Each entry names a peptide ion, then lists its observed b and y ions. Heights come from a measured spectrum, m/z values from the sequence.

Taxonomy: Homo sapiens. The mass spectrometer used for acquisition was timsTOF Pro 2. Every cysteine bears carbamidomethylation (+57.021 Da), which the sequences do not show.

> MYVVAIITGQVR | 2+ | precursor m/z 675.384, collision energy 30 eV
• 295.1111  54 "b2"
• 394.1795  49 "b3"
• 493.2479  60 "b4"
• 560.3151  47 "y5"
• 564.2850  45 "b5"
• 673.3992  60 "y6"
• 786.4832  100 "y7"
• 790.4532  31 "b7"
• 857.5203  67 "y8"
• 891.5009  42 "b8"
• 956.5887  30 "y9"
• 1055.6571  74 "y10"

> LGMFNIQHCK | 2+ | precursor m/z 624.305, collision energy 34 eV
• 302.1533  88 "b3"
• 307.1435  89 "y2"
• 444.2024  100 "y3"
• 563.2646  46 "b5"
• 572.2609  63 "y4"
• 685.3450  66 "y5"
• 799.3879  58 "y6"
• 941.4662  92 "b8"
• 946.4564  81 "y7"
• 1077.4968  54 "y8"
• 1101.4968  6 "b9"
• 1134.5183  85 "y9"

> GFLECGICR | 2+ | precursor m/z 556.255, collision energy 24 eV
• 205.0972  42 "b2"
• 318.1812  49 "b3"
• 335.1496  43 "y2"
• 447.2238  25 "b4"
• 448.2337  11 "y3"
• 505.2551  5 "y4"
• 607.2545  25 "b5"
• 664.2759  33 "b6"
• 665.2858  100 "y5"
• 777.3600  25 "b7"
• 794.3284  98 "y6"
• 907.4124  30 "y7"
• 937.3906  25 "b8"

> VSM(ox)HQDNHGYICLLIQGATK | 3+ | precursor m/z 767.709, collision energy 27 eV
• 471.2020  23 "b4"
• 483.1983  50 "b8 2+"
• 502.2839  52 "y9 2+"
• 511.7091  100 "b9 2+"
• 617.3617  27 "y6"
• 649.7828  63 "b11 2+"
• 730.4457  21 "y7"
• 794.4193  27 "y14 2+"
• 899.4242  40 "b15 2+"
• 915.9620  41 "y16 2+"
• 1003.5605  23 "y9"
• 1022.4108  37 "b9"
• 1116.6445  36 "y10"
• 1185.4742  21 "b10"

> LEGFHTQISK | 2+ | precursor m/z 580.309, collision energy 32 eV
• 243.1339  73 "b2"
• 300.1554  94 "b3"
• 347.2289  65 "y3"
• 447.2238  20 "b4"
• 475.2875  38 "y4"
• 576.3351  39 "y5"
• 584.2827  58 "b5"
• 685.3304  48 "b6"
• 713.3940  70 "y6"
• 813.3890  36 "b7"
• 860.4625  67 "y7"
• 917.4839  100 "y8"
• 926.4730  67 "b8"